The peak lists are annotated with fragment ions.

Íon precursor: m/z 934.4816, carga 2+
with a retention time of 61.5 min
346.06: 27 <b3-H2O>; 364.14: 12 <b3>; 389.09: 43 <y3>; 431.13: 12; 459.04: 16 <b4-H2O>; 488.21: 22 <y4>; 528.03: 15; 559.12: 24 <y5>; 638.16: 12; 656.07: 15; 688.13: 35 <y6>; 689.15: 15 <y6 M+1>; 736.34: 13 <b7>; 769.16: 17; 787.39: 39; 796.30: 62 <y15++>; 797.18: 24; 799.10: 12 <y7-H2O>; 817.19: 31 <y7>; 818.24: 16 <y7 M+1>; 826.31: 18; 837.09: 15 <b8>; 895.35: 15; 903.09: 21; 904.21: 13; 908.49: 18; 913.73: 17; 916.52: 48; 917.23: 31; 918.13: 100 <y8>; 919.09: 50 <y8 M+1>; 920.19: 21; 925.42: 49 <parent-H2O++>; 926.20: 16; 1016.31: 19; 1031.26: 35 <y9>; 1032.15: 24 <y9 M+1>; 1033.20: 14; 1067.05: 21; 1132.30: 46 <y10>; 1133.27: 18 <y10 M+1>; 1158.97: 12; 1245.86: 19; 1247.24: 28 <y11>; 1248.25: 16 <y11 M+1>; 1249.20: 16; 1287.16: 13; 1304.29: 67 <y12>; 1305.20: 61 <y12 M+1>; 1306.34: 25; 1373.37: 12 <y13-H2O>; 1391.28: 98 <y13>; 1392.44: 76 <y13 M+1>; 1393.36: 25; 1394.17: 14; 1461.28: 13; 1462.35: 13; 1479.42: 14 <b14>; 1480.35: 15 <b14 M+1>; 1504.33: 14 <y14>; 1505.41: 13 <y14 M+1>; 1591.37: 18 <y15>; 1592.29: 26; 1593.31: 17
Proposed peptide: IYSISGDTLTEEAVLEK [0.99]
Formula: C82H134N18O31 | Precursor mass error: +1.3 ppm | Share of listed intensity explained: 65% | Bonds covered: 13 of 16 | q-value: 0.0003 | Observed mass: 1866.949 Da

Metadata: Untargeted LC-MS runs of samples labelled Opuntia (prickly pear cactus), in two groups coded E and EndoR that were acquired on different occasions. Proteolysis: trypsin. Fragmentation by CID. Fragment m/z values are accurate only to about 0.5.